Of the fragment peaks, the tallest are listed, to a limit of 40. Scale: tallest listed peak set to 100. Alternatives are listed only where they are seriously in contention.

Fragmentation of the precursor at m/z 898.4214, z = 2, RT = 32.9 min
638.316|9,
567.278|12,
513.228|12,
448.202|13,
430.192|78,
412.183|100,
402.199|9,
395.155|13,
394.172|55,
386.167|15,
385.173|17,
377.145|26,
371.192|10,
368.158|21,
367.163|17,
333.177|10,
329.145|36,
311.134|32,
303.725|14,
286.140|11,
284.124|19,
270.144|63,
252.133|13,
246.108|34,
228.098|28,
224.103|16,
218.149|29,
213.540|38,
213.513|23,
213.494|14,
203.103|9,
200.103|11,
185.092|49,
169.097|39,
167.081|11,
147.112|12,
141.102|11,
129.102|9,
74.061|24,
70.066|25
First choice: SGTTTPATPADSAAYADAK (prob. 90%)
Chemical formula: C75H118N20O31
Monoisotopic mass: 1794.8272 Da
Share of listed intensity explained: 46%
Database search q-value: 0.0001
Source protein: Gram-positive cocci surface proteins LPxTG domain-containing protein (R53137_KAKDMLNK_01483, A0ABM9N162)
Protein positions: 1372-1390
Marked peaks: {"y1+ +K": 147.11, "y2+ +A": 218.15, "y3+ +D": 333.18, "y5+ +YA": 567.28, "y6+ +A": 638.32, "b3+ +SGT": 246.11, "b5+ +TT": 448.20, "y1-H2O+": 129.10, "b3-H2O+": 228.10, "b4-H2O+": 329.15, "b5-H2O+": 430.19, "int TPA-H2O": 252.13, "int TPA": 270.14, "int PAD": 284.12, "int TTPA": 371.19, "int TPAD": 385.17, "int PADSAA": 513.23, "Imm-P": 70.07, "Imm-T": 74.06}

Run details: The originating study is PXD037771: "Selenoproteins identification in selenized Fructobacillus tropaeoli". The material is from Fructobacillus tropaeoli. Sample conditions: strain: CRL 2034; material: cell-free extract; medium: MRSf; time: 24 h growth; extract: size-exclusion chromatography selenium peak fraction, trypsin digest. Proteins were proteolysed with trypsin. Setup: Q Exactive HF, HCD.